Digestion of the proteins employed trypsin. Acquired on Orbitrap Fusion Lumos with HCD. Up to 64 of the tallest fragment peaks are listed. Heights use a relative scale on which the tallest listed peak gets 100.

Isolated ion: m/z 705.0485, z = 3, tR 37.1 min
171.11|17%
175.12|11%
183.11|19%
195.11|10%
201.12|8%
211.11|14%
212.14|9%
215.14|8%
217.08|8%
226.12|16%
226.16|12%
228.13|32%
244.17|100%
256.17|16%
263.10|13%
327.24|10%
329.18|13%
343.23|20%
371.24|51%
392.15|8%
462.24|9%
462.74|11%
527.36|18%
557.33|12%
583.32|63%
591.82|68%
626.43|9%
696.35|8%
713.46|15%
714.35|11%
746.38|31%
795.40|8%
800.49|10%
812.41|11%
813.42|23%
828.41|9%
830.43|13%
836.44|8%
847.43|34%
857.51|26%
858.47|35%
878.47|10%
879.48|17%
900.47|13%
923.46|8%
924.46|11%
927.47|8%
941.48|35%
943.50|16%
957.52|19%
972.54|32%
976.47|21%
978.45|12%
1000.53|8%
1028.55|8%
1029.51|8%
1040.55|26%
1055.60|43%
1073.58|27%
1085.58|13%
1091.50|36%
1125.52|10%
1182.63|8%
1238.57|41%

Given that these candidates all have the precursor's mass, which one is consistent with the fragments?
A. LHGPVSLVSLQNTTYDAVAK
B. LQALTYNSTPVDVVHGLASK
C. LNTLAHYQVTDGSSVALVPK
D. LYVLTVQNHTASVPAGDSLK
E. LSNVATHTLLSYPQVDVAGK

The answer is C. Series b and y, matched ions: 1 for A, 1 for B, 17 for C, 3 for D and 2 for E.

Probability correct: 99%
Fragment annotation:
211.11 b2-NH3
226.16 y2-H2O
228.13 b2
244.17 y2
329.18 b3
343.23 y3
462.24 b8-H2O²⁺
462.74 b8-NH3²⁺
527.36 y5
626.43 y6
713.46 y7
800.49 y8
813.42 b7
836.44 y16²⁺
857.51 y9
924.46 b8-NH3
941.48 b8
943.50 y18²⁺
972.54 y10
1000.53 y19²⁺
1040.55 b9
1073.58 y11